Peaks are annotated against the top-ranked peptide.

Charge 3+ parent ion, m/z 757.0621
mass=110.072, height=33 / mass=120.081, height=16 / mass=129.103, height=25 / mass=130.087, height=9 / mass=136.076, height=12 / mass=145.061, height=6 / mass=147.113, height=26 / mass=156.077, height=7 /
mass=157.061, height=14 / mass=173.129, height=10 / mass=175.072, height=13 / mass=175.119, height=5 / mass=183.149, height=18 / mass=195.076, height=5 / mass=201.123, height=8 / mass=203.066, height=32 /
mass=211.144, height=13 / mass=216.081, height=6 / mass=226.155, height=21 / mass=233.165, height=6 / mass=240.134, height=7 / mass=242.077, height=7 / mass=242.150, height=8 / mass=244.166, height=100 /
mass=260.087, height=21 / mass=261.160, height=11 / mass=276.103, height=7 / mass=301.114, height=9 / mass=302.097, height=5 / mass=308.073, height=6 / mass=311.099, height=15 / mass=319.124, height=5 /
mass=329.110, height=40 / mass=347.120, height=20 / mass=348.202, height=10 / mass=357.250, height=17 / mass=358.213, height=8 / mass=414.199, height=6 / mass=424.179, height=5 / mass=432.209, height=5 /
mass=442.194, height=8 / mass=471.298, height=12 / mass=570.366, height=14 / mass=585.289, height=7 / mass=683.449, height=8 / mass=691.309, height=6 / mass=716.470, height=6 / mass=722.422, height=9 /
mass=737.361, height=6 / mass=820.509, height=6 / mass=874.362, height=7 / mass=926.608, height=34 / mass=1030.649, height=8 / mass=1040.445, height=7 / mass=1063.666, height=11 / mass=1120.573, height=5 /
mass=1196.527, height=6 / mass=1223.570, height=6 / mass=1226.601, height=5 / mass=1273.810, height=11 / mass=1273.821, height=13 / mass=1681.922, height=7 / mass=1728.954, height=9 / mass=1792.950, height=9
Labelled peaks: 147.11: y1; 244.17: y2; 357.25: y3; 716.47: y6; 926.61: y8; 1063.67: y9; 1273.81: y11; 1681.92: y14; 203.07: b2; 260.09: b3; 347.12: b4; 129.10: y1-H2O; 130.09: y1-NH3; 226.16: y2-H2O; 1792.95: y15-NH3; 242.08: b3-H2O; 329.11: b4-H2O; 442.19: b5-H2O; 175.07: a2; 319.12: a4; 145.06: int GS; 173.13: int SI-CO; 183.15: int PI-CO; 201.12: int SI; 211.14: int PI; 233.17: int IF-CO; 242.15: int IQ; 261.16: int IF; 276.10: int QM[Oxidation]; 308.07: int M[Oxidation]C[Carbamidomethyl]; 348.20: int PIH; 358.21: int PIF; 471.30: int PIFL; 570.37: int PIFLV; 683.45: int PIFLVL; 110.07: immonium H; 120.08: immonium F
Peptide call: SDGSIQM[Oxidation]C[Carbamidomethyl]TPIHPIFLVLPK, probability 99%
Molecular formula: C102H165N25O29S2
Protein's organism: Spodoptera frugiperda
Observed mass: 2268.164 Da
Stretches of unproven order: S1-D2, I5-Q6, M7-T9, P10-I11, P13-I14, F15-V17

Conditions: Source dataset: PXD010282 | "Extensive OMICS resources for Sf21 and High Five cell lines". The study's record names Spodoptera frugiperda and Trichoplusia ni. Digestion protease: trypsin. Multiply charged fragments may be listed at their singly charged m/z, since the data were charge-deconvoluted.